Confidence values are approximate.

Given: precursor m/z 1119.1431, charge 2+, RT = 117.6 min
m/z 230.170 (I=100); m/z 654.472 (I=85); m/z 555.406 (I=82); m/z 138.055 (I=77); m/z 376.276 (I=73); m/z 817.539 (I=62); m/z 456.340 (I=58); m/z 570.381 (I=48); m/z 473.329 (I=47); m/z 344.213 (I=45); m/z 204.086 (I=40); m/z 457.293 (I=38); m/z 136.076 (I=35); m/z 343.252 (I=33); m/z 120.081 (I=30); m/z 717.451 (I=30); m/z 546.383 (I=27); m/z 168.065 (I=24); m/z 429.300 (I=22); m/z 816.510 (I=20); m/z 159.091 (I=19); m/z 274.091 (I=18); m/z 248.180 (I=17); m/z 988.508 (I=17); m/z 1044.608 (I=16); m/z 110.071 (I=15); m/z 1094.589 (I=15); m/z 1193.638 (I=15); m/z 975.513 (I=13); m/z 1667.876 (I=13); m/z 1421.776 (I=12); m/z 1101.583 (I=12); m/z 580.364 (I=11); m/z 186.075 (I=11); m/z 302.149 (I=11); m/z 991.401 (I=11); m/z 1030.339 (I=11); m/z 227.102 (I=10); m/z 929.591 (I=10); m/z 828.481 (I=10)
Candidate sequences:
* (tmt)-NILFVIDVSGSMWGIK(tmt) [almost certain]
Modified residues: a TMT 6/10/11-plex tag on the N-terminus and a TMT 6/10/11-plex tag on K16 | Calculated monoisotopic mass: 2236.2695 Da | Mass error: +0.9 ppm | Explained intensity: 43% | Source protein: Inter-alpha-trypsin inhibitor heavy chain 2 (ITIH2, A0AAA9RW75) | Taxon: Bos taurus
Peak assignments:
- tag ion, 230.170
- y1+, 376.276
- b3+, 570.381
- b1+, 344.213
- b2+, 457.293
- F immonium, 120.081
- b4+, 717.451
- y3+, 546.383
- a2+, 429.300
- b5+, 816.510
- W immonium, 159.091
- b7+, 1044.608
- y8+, 1094.589
- y9+, 1193.638
- y13+, 1667.876
- y11+, 1421.776
- b6+, 929.591

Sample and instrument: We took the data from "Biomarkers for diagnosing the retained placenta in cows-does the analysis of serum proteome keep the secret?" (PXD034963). Species of origin: Bos taurus. Serum proteins (35 µg) reduced with DTT, alkylated with iodoacetamide, acetone-precipitated, trypsin-digested, TMT sixplex labelled with pooled internal standard; nanoLC on C18 50 cm column, 120 min gradient, Q Exactive DDA. Recorded for this sample: material: serum; time: 12-24 h after calving; mixed groups: retained placenta and physiologic puerperium samples plus pooled internal standard. The proteins were cleaved with trypsin. Mass spectrometer used: Q Exactive.